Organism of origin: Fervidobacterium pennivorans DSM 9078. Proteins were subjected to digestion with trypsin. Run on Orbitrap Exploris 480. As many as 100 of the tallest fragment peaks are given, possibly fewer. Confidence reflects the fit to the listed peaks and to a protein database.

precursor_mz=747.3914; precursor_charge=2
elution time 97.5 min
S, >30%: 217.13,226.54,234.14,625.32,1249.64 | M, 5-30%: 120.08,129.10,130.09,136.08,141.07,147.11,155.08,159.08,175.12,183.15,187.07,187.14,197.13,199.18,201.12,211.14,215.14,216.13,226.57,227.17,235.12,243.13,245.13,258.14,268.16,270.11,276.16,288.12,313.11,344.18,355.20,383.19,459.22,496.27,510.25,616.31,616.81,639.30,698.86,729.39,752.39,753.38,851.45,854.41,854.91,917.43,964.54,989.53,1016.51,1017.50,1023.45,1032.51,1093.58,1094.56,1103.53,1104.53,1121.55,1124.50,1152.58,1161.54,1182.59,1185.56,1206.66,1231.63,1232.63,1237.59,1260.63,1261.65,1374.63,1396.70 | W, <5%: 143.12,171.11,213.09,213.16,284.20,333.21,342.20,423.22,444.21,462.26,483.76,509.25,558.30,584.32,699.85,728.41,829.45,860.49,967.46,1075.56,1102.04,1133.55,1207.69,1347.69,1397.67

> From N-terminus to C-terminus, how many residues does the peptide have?
13 residues long.

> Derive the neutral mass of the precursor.
Computed: 1492.768 Da. Method: (m/z − 1.00728) × 2.

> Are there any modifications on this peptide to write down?
Modifications to report: none.

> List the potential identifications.
GETLEIVLESFEK - 99%

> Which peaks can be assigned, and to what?
immonium F: 120.08
y1-18: 129.10
y1-17: 130.09
y1: 147.11
a2: 159.08
b2: 187.07
y2-18: 258.14
b3-18: 270.11
y2: 276.16
b3: 288.12
EIV internal: 342.20
ETL internal: 344.18
b4-18: 383.19
y3: 423.22
y4: 510.25
b6-18: 625.32
y5: 639.30
y6: 752.39
y7: 851.45
y8: 964.54
y9-18: 1075.56
y9: 1093.58
y10: 1206.66
b12: 1347.69

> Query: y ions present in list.
y1, y2, y3, y4, y5, y6, y7, y8, y9 and y10.

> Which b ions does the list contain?
b2, b3 and b12.

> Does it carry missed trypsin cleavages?
Zero.